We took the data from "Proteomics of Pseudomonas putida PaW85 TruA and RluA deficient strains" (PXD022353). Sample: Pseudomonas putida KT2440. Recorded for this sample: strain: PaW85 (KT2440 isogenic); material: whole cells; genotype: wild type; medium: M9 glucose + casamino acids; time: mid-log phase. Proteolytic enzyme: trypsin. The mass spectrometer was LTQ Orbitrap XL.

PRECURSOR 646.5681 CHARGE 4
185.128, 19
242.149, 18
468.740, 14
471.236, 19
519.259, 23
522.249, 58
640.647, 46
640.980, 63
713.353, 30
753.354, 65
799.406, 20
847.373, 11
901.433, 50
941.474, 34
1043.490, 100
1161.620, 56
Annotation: 185.128 = b2 | 242.149 = internal-GAL | 471.236 = b9++ | 522.249 = y8++ | 713.353 = b7 | 847.373 = y6 | 941.474 = b9 | 1043.490 = y8
What it could be:
1. ALERDGALDAAADTGLPVC[Carbamidomethyl]LMHMR | tentative
Measured neutral mass: 2582.243 Da